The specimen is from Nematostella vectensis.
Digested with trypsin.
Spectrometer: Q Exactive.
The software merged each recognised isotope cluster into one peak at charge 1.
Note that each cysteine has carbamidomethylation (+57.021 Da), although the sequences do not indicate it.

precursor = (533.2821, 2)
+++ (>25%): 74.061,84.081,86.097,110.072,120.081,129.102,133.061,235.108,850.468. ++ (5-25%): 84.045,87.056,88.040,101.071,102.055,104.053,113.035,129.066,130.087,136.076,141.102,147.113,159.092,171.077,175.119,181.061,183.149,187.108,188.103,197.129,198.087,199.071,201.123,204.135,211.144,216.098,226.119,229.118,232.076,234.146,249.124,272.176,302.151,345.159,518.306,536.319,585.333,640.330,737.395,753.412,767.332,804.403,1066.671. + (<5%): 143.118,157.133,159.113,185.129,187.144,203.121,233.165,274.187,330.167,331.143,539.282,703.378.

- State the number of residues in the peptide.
  10 residues long.

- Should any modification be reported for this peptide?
  Modifications to report: none.

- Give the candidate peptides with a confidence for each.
  TNPITGFTSK
Match probability: 99%

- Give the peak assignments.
  74.061 a1, 84.081 imm K-NH3, 86.097 imm L/I, 87.056 imm N, 120.081 imm F, 129.102 y1-H2O, 130.087 y1-NH3, 147.113 y1, 188.103 a2, 198.087 b2-H2O, 199.071 b2-NH3, 216.098 b2, 234.146 y2, 539.282 y5, 640.330 y6, 753.412 y7, 850.468 y8

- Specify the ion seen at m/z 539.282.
  The peak at m/z 539.282 comes from y5, that is, the last 5 residues (GFTSK), charge 1+.

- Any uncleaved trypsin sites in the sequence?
  Missed cleavages: none.

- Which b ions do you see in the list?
  b2.